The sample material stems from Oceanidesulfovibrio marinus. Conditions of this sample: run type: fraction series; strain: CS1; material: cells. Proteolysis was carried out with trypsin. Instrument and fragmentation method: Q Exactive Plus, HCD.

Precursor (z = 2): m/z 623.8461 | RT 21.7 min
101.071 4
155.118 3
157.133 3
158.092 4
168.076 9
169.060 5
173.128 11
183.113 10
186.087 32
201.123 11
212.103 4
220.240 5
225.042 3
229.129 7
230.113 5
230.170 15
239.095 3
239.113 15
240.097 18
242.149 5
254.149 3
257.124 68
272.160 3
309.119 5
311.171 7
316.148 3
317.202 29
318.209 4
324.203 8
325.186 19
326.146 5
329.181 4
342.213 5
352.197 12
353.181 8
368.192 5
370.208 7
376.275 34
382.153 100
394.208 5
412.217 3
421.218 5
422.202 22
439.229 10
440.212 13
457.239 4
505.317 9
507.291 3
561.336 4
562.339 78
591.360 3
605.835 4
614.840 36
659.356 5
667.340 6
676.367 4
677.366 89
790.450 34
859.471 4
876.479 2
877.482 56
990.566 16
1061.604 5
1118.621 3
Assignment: QGALSIDGEK(+229.16)
Assignment confidence: firm, 99%
Alternatives: none
Formula: C50[13C]4H92N13[15N]O19
Theoretical neutral mass: 1245.6768 Da
Mass error: +0.7 ppm
Cleavages seen: 9 of 9
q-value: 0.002
Neutral mass: 1245.678 Da
Explained peaks:
- 677.37: y4
- 562.34: y3
- 257.12: b3
- 877.48: y6
- 614.84: prec-H2O++
- 790.45: y5
- 376.28: y1
- 186.09: b2
- 240.10: b3-NH3
- 990.57: y7
- 230.17: tag ion
- 239.11: b3-H2O
- 440.21: b5-NH3
- 352.20: b4-H2O
- 173.13: LS-CO internal
- 201.12: LS internal
- 183.11: LS-H2O internal
- 439.23: b5-H2O
- 168.08: b2-H2O
- 505.32: y2
- 353.18: b4-NH3
- 370.21: b4
- 229.13: a3
- 667.34: b7-H2O
- 342.21: a4
- 659.36: y4-H2O
- 242.15: GAL internal
- 1061.60: y8
- 169.06: b2-NH3
- 859.47: y6-H2O
- 101.07: a1
- 329.18: GALS internal
- 158.09: a2
- 457.24: b5
- 254.15: ALS-H2O internal
- 316.15: SID internal
- 1118.62: y9
- 272.16: ALS internal